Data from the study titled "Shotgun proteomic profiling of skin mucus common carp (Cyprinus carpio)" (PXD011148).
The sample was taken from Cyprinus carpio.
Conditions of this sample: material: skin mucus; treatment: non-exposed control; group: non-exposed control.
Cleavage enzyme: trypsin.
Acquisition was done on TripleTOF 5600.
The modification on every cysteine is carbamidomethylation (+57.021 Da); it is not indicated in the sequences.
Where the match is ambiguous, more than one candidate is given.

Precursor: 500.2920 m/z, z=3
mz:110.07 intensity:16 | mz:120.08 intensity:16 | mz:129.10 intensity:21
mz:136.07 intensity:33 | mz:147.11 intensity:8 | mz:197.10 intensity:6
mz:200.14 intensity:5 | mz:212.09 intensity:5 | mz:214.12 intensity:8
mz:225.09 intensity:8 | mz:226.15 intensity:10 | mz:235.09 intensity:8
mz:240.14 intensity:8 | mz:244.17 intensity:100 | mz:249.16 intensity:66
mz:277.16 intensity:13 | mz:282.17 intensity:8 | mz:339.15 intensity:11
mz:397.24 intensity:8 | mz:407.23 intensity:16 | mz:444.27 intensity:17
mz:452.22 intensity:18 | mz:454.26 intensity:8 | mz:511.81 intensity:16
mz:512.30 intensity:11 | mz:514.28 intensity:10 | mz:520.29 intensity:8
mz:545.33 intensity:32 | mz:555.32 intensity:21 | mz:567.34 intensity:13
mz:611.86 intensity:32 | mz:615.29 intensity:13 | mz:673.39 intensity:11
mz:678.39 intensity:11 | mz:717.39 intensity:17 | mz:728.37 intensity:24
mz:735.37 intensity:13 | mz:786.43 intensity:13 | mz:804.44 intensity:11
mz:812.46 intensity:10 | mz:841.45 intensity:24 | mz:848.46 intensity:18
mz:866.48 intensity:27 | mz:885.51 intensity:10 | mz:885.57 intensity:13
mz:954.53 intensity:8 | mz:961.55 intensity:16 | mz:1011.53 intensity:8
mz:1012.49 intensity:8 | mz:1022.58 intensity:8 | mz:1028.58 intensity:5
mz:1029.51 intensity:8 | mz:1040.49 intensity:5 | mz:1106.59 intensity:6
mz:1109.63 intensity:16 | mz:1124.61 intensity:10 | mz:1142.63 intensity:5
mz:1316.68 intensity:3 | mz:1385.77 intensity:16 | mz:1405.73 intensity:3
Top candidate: LYISHNLLTSIPK [secure, 99%]
Mods: none; Mass error: -0.9 ppm; Intensity explained: 52%; Backbone bonds with an ion: 10 of 12; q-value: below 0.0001; Neutral mass: 1497.854 Da
Peak labels: 110.07 is imm(H) | 129.10 is y1-H2O | 136.07 is imm(Y) | 147.11 is y1 | 226.15 is y2-H2O | 244.17 is y2 | 249.16 is a2 | 277.16 is b2 | 511.81 is y9^2+ | 545.33 is y5 | 555.32 is y10^2+ | 611.86 is y11^2+ | 728.37 is b6 | 841.45 is b7 | 954.53 is b8 | 1109.63 is y10 | 1124.61 is b10-H2O | 1142.63 is b10 | 1385.77 is y12